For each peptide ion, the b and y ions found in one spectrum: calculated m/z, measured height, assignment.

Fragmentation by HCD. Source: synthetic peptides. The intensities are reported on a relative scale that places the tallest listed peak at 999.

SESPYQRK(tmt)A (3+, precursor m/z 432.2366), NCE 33
217.082(220) "b2"
302.211(20) "y3(2+)"
304.114(20) "b3"
366.240(60) "y4(2+)"
447.313(30) "y2"
447.772(120) "y5(2+)"
496.298(490) "y6(2+)"
539.814(999) "y7(2+)"
604.335(80) "y8(2+)"

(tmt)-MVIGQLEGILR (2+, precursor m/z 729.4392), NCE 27
175.119(649) "y1"
288.203(90) "y2"
361.211(949) "b1"
458.309(999) "y4"
460.279(759) "b2"
573.363(569) "b3"
587.351(100) "y5"
630.385(100) "b4"
700.435(130) "y6"
758.443(200) "b5"
871.527(120) "b6"
885.515(470) "y8"
998.599(380) "y9"
1000.570(450) "b7"
1057.591(150) "b8"
1097.668(350) "y10"
1170.675(170) "b9"

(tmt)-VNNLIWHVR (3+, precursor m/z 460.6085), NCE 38
175.119(230) "y1"
206.127(70) "y3(2+)"
274.187(100) "y2"
299.166(40) "y4(2+)"
329.239(130) "b1"
411.246(250) "y3"
412.250(50) "y6(2+)"
443.282(330) "b2"
557.324(999) "b3"
597.326(659) "y4"
670.409(300) "b4"
710.410(230) "y5"
783.493(70) "b5"

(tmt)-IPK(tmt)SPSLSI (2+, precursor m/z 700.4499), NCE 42
132.102(40) "y1"
219.134(110) "y2"
332.218(10) "y3"
343.254(999) "b1"
440.307(20) "b2"
442.802(190) "b4(2+)"
491.328(20) "b5(2+)"
516.303(70) "y5"
534.845(360) "b6(2+)"
591.387(80) "b7(2+)"
603.335(50) "y6"
634.903(50) "b8(2+)"
797.565(20) "b3"
884.597(20) "b4"
960.593(40) "y7"
1057.646(410) "y8"

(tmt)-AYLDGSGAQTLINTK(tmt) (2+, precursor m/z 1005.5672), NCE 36
301.207(529) "b1"
376.276(559) "y1"
464.271(599) "b2"
477.323(350) "y2"
577.355(270) "b3"
591.366(609) "y3"
692.382(999) "b4"
704.450(320) "y4"
749.403(140) "b5"
817.534(180) "y5"
836.435(180) "b6"
893.457(210) "b7"
918.582(180) "y6"
964.494(260) "b8"
1046.641(120) "y7"
1092.552(230) "b9"
1117.678(50) "y8"
1174.699(100) "y9"
1193.600(260) "b10"
1261.731(60) "y10"
1306.684(180) "b11"
1318.753(360) "y11"
1419.768(130) "b12"
1433.780(110) "y12"
1533.811(40) "b13"
1546.864(40) "y13"
1709.927(40) "y14"